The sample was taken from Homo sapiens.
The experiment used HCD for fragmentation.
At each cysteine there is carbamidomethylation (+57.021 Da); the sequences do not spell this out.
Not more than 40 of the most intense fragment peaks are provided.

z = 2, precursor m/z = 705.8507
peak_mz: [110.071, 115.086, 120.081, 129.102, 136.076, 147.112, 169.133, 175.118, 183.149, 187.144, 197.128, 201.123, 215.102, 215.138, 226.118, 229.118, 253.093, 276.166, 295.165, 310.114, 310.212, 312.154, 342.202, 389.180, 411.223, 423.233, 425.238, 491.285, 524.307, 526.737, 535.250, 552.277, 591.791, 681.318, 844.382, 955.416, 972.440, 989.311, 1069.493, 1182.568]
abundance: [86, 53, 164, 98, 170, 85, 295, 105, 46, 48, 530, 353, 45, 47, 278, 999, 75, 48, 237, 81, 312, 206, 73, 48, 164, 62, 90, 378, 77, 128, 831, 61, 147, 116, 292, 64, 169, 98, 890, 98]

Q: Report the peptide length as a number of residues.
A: Number of residues: 11.

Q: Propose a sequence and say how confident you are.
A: VELPQYEETFR (confident, 99%)

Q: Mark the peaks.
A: 229.118 -> b(2)+ | 1069.493 -> y(8)+ | 535.250 -> y(8)++ | 201.123 -> a(2)+ | 844.382 -> y(6)+ | 226.118 -> PQ internal | 136.076 -> Y immonium | 972.440 -> y(7)+ | 120.081 -> F immonium | 591.791 -> y(9)++ | 526.737 -> y(8)-NH3++ | 681.318 -> y(5)+ | 175.118 -> y(1)+ | 1182.568 -> y(9)+ | 342.202 -> b(3)+ | 955.416 -> y(7)-NH3+ | 423.233 -> y(3)+ | 552.277 -> y(4)+ | 389.180 -> PQY internal